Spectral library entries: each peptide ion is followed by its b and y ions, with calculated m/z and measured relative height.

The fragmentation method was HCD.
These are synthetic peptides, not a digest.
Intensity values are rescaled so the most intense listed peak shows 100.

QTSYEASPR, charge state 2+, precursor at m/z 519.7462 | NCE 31
175.119 7 y1
230.114 16 b2
272.172 21 y2
359.204 33 y3
361.677 4 y6++
430.241 93 y4
559.283 91 y5
722.347 38 y6
809.379 100 y7
910.427 18 y8

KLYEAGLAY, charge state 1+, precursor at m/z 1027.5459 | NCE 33
182.081 3 y1
242.186 12 b2
253.118 10 y2
366.202 4 y3
405.250 25 b3
494.261 6 y5
605.329 58 b5
623.304 3 y6
662.351 38 b6
775.435 100 b7
786.367 4 y7
846.472 81 b8

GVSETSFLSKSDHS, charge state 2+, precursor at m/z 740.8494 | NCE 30
157.097 26 b2
243.109 21 y2
244.129 24 b3
358.136 7 y3
373.172 7 b4
445.168 19 y4
460.727 5 y8++
474.219 12 b5
504.243 5 y9++
554.767 29 y10++
561.251 5 b6
573.263 19 y5
619.288 19 y11++
619.799 5 b12++
660.295 64 y6
662.804 100 y12++
688.328 31 b13++
773.379 48 y7
920.447 45 y8
1007.479 52 y9
1108.527 50 y10
1237.570 17 y11
1238.590 26 b12
1324.602 24 y12

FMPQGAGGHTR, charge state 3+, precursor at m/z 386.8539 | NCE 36
175.119 28 y1
207.116 11 y3++
235.627 9 y4++
264.138 17 y5++
276.167 27 y2
279.116 2 b2
299.656 12 y6++
328.167 8 y7++
413.226 14 y3
440.723 1 y9++
470.247 14 y4
527.268 45 y5
598.306 20 y6
655.327 100 y7
783.386 36 y8

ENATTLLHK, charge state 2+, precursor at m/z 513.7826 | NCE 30
147.113 95 y1
244.093 40 b2
284.172 68 y2
315.130 12 b3
356.721 20 y6++
392.240 11 y7++
397.256 38 y3
510.340 31 y4
611.388 100 y5
712.435 77 y6
783.472 66 y7
880.452 38 b8
897.515 19 y8